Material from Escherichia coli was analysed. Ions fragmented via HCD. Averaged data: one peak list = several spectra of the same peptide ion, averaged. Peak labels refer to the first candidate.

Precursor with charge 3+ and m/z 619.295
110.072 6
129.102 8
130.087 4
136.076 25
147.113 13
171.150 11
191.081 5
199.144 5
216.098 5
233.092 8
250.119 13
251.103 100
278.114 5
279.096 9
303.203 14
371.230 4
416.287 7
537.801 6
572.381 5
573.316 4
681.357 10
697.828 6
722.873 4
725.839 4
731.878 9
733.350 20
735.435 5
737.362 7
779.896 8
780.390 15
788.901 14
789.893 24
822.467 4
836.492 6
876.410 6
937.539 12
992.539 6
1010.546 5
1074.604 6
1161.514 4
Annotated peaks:
y1 +K	147.113
y3 +GV	303.203
y4 +I	416.287
y6 +GV	572.381
y7 +Y	735.435
y8 +T	836.492
y9 +T	937.539
y10 +H	1074.604
y10++	537.801
y11++ +A	573.316
y13++ +SE	681.357
y14++ +T	731.878
b2 +DY	279.096
y1-H2O	129.102
y1-NH3	130.087
y14-H2O++	722.873
y15-H2O++	780.390
a2	251.103
immonium H	110.072
immonium Y	136.076
Proposed sequence: DYN(+0.98)TSEAHTTYGVIGVK - near certain, 99%
Mods: deamidation on N3
Theoretical neutral mass: 1854.8636 Da
Intensity explained: 62%
Bond coverage: 12 of 16
Taxon: Escherichia coli
Order not shown by the fragments: D1-Y2, S5-E6, G12-V13, G15-V16